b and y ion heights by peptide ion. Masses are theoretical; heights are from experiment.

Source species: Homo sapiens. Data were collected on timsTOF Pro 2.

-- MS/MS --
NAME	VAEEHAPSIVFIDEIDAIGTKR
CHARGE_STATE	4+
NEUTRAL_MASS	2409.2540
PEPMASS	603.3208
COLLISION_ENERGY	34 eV
#MZ|height|ion
300.155|14|b3
303.214|25|y2
380.719|42|y7++
404.262|16|y3
429.198|18|b4
437.261|24|y8++
461.283|35|y4
501.783|27|y9++
517.269|31|b10++
559.296|33|y10++
566.257|15|b5
574.367|19|y5
615.838|35|y11++
637.294|100|b6
645.404|12|y6
647.346|18|b12++
689.372|56|y12++
734.347|26|b7
738.906|36|y13++
760.431|68|y7
821.379|48|b8
873.515|25|y8
887.491|17|y16++
934.463|22|b9
1002.558|47|y9
1033.531|19|b10
1117.585|29|y10
1118.578|18|b21++
1120.582|13|y20++
1180.600|6|b11
1230.669|17|y11
1377.737|5|y12

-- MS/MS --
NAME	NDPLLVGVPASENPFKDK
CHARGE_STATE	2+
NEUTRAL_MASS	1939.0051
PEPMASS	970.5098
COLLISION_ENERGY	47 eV
#MZ|height|ion
327.130|22|b3
440.214|39|b4
553.298|100|b5
634.356|44|y5
652.366|79|b6
709.388|67|b7
748.399|67|y6
808.456|69|b8
877.441|44|y7
905.509|34|b9
964.473|35|y8
1035.510|24|y9
1063.578|25|b11
1132.563|64|y10
1231.632|18|y11
1288.653|83|y12
1306.664|27|b13
1387.722|36|y13
1500.806|86|y14
1613.890|36|y15

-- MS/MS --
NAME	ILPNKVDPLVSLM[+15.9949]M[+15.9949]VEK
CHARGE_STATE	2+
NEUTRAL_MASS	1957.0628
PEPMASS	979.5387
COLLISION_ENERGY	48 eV
#MZ|height|ion
375.224|45|y3
438.271|50|b4
566.366|19|b5
665.434|34|b6
780.461|100|b7
782.379|55|y6
968.479|36|y8
990.598|16|b9
1089.667|20|b10
1176.699|23|b11
1178.616|23|y10
1293.643|47|y11

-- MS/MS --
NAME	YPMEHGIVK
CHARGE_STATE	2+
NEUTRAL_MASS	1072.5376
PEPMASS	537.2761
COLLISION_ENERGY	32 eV
#MZ|height|ion
416.287|47|y4
553.346|78|y5
658.265|35|b5
682.388|84|y6
715.287|29|b6
813.429|100|y7
828.371|17|b7
910.482|14|y8
927.439|29|b8